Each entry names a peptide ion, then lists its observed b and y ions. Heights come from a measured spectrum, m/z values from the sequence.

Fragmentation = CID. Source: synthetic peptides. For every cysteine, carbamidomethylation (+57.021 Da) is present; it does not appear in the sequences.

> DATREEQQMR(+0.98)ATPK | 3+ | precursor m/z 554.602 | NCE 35
187.071 7 b2
244.166 20 y2
287.135 1 b5^2
288.119 2 b3
345.213 31 y3
351.656 1 b6^2
352.692 8 y6^2
416.250 42 y4
416.721 17 y7^2
444.220 5 b4
479.715 43 b8^2
480.750 13 y8^2
545.235 100 b9^2
573.263 33 b5
609.793 2 y10^2
623.778 20 b10^2
659.296 36 b11^2
687.843 19 y11^2
702.305 17 b6
704.376 32 y6
709.820 35 b12^2
738.367 48 y12^2
758.346 5 b13^2
773.886 1 y13^2
830.364 13 b7
832.435 16 y7
958.422 10 b8
960.493 2 y8
1089.536 2 y9

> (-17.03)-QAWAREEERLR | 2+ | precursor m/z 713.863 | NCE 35
288.203 18 y2
298.651 1 b5^2
369.156 14 b3
427.693 7 b7^2
440.193 9 b4
444.304 45 y3
492.215 2 b8^2
494.270 7 y7^2
529.789 8 y8^2
570.265 15 b9^2
573.347 59 y4
596.294 53 b5
622.828 21 y9^2
626.807 44 b10^2
658.347 3 y10^2
702.389 48 y5
725.337 60 b6
831.432 21 y6
854.379 100 b7
983.422 99 b8
987.533 5 y7
1139.523 18 b9
1244.649 2 y9
1252.607 19 b10

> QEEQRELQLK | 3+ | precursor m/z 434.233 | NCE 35
130.602 1 y2^2
147.113 3 y1
258.108 5 b2
260.197 4 y2
336.159 1 b5^2
387.151 6 b3
388.255 11 y3
393.745 62 y6^2
457.775 100 y7^2
501.340 11 y4
521.252 1 b8^2
522.296 56 y8^2
577.794 5 b9^2
586.817 7 y9^2
630.382 7 y5

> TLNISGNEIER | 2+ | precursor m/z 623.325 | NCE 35
215.139 10 b2
304.162 5 y2
329.182 23 b3
330.669 3 y5^2
417.246 5 y3
442.266 24 b4
516.259 20 y9^2
529.298 13 b5
546.288 5 y4
572.801 4 y10^2
586.320 5 b6
660.331 6 y5
700.362 3 b7
717.353 38 y6
804.385 100 y7
829.405 11 b8
917.469 23 y8
942.489 4 b9
1031.512 35 y9
1071.532 4 b10

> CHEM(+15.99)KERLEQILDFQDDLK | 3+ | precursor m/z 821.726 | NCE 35
260.197 17 y2
287.591 1 b4^2
298.097 13 b2
309.658 1 y5^2
375.224 9 y3
383.193 2 y6^2
416.160 3 b6^2
427.139 10 b3
490.251 11 y4
494.210 8 b7^2
497.248 4 y8^2
550.752 1 b8^2
553.790 2 y9^2
574.175 5 b4
615.274 19 b9^2
617.819 3 y10^2
618.309 10 y5
679.303 17 b10^2
682.341 10 y11^2
702.270 3 b5
735.845 33 b11^2
738.883 8 y12^2
765.378 64 y6
792.387 43 b12^2
831.312 5 b6
849.901 36 b13^2
880.405 50 y7
881.455 36 y14^2
923.435 19 b14^2
945.502 13 y15^2
987.414 24 b7
993.489 47 y8
1019.020 22 y16^2
1044.978 22 b16^2
1083.541 33 y17^2
1100.498 5 b8
1102.491 100 b17^2
1106.573 17 y9
1152.070 3 y18^2
1159.033 37 b18^2
1229.540 3 b9
1234.631 10 y10
1357.599 3 b10
1363.674 4 y11
1470.683 1 b11

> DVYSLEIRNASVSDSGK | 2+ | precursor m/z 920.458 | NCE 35
291.166 32 y3
378.166 6 b3
406.193 10 y4
465.198 3 b4
493.225 57 y5
510.757 1 y10^2
545.780 1 b9^2
567.299 3 y11^2
578.282 2 b5
592.294 11 y6
624.815 3 b11^2
631.820 3 y12^2
674.349 3 b12^2
679.326 36 y7
688.362 14 y13^2
707.325 7 b6
717.865 2 b13^2
731.878 19 y14^2
750.363 10 y8
775.378 1 b14^2
813.410 58 y15^2
818.894 2 b15^2
820.409 3 b7
847.405 8 b16^2
862.944 86 y16^2
864.406 22 y9
976.510 18 b8
1020.507 33 y10
1090.553 11 b9
1133.591 51 y11
1161.590 41 b10
1248.622 26 b11
1262.634 23 y12
1347.690 96 b12
1375.718 10 y13
1434.722 23 b13
1462.750 13 y14
1549.749 100 b14
1625.813 5 y15
1636.781 23 b15
1693.803 17 b16

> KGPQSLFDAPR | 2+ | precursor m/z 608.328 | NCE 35
175.119 1 y1
186.124 1 b2
272.172 3 y2
283.176 2 b3
303.156 2 y5^2
343.209 9 y3
403.214 1 y7^2
411.235 5 b4
458.236 17 y4
472.745 15 b9^2
498.267 8 b5
515.769 4 y9^2
521.272 18 b10^2
544.280 7 y10^2
718.388 4 y6
758.420 28 b7
805.420 7 y7
873.446 19 b8
944.484 100 b9
1030.532 2 y9
1041.536 3 b10
1087.553 2 y10

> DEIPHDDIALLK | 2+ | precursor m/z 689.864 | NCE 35
245.077 9 b2
260.197 1 y2
358.161 4 b3
373.281 1 y3
444.318 2 y4
462.761 10 y8^2
468.209 5 b8^2
503.727 1 b9^2
511.287 100 y9^2
557.402 4 y5
560.269 1 b10^2
567.830 16 y10^2
592.273 2 b5
616.812 3 b11^2
632.351 10 y11^2
672.429 11 y6
707.299 2 b6
787.456 8 y7
822.326 4 b7
924.515 6 y8
935.411 1 b8
1006.448 2 b9
1021.568 53 y9
1119.532 4 b10
1134.652 2 y10
1232.616 4 b11

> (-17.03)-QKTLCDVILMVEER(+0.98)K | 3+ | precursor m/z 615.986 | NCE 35
240.134 2 b2
304.198 7 y2
307.652 4 b5^2
331.179 8 y5^2
365.165 5 b6^2
396.700 8 y6^2
414.700 13 b7^2
433.241 18 y3
453.242 17 y7^2
454.266 4 b4
471.242 23 b8^2
509.784 5 y8^2
527.784 100 b9^2
559.318 10 y9^2
562.283 35 y4
593.304 93 b10^2
642.838 83 b11^2
661.352 55 y5
707.359 14 b12^2
771.881 13 b13^2
792.392 37 y6
803.913 1 y13^2
828.392 22 b7
850.423 8 b14^2
867.960 1 y14^2
905.476 11 y7
941.476 60 b8
1018.560 3 y8
1054.560 37 b9
1185.601 23 b10
1284.669 9 b11
1542.754 1 b13

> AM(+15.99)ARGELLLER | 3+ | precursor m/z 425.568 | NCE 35
175.119 4 y1
209.126 4 y3^2
219.080 5 b2
265.668 15 y4^2
304.162 27 y2
316.645 9 b6^2
322.211 5 y5^2
373.187 33 b7^2
386.732 1 y6^2
417.246 100 y3
429.729 2 b8^2
446.218 2 b4
486.271 9 b9^2
493.293 2 y8^2
528.812 89 y9^2
530.330 41 y4
550.792 3 b10^2
602.329 14 y10^2
632.282 14 b6
643.414 5 y5
745.366 27 b7
858.450 7 b8

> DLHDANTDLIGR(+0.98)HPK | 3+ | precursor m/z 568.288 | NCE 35
229.118 4 b2
244.166 22 y2
298.169 7 y5^2
333.646 3 b6^2
354.711 16 y6^2
366.177 13 b3
381.224 51 y3
384.170 6 b7^2
411.253 16 y7^2
441.683 25 b8^2
468.767 4 y8^2
481.204 13 b4
498.225 20 b9^2
519.291 17 y9^2
538.310 30 y4
552.241 36 b5
554.767 61 b10^2
576.312 4 y10^2
583.278 3 b11^2
595.331 100 y5
611.831 14 y11^2
661.820 4 b12^2
666.284 12 b6
669.344 28 y12^2
708.415 64 y6
730.350 32 b13^2
737.873 41 y13^2
767.332 12 b7
778.876 4 b14^2
794.416 1 y14^2
821.499 9 y7
882.359 41 b8
936.526 3 y8
995.443 49 b9
1108.527 16 b10
1165.548 4 b11